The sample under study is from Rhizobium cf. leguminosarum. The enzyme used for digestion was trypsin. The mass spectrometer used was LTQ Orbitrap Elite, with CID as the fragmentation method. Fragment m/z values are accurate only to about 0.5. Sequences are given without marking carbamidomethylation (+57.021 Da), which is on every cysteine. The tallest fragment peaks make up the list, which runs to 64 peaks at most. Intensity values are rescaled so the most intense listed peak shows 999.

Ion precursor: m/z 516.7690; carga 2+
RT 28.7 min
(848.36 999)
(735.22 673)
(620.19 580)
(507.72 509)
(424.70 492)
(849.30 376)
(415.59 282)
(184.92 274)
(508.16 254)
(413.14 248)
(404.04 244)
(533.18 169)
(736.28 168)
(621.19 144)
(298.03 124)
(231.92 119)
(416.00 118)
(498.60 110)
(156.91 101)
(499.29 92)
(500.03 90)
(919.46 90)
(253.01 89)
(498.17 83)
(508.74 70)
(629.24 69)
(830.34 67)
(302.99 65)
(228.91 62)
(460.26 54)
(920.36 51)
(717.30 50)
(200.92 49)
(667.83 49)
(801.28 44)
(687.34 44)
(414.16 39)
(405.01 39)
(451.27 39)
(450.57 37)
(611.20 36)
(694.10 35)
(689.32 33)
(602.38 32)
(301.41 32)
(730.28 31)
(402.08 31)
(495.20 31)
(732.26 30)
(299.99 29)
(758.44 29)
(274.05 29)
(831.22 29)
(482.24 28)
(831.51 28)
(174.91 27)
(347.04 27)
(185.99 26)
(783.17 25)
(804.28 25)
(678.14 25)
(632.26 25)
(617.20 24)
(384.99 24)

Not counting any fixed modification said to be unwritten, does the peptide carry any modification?
The answer is no.

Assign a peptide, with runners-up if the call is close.
LALDSETAGR (0.99)

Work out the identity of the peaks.
a2 or y1-H2O = 156.91, y1 = 174.91, b2 = 184.92, y2 = 231.92, b3 = 298.03, y3 = 302.99, y4 = 404.04, y4 iso1 = 405.01, b4 = 413.14, b4 iso1 = 414.16, y8-H2O^2 = 415.59, y8^2 = 424.70, b5-H2O = 482.24, b5 = 500.03, p-H2O^2 = 507.72, y5 = 533.18, b6-H2O = 611.20, y6 = 620.19, y6 iso1 = 621.19, b6 = 629.24, y7-H2O = 717.30, b7 = 730.28, y7 = 735.22, y7 iso1 = 736.28, b8 = 801.28, y8 = 848.36, y8 iso1 = 849.30, y9 = 919.46, y9 iso1 = 920.36

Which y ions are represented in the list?
y1, y2, y3, y4, y5, y6, y7, y8 and y9.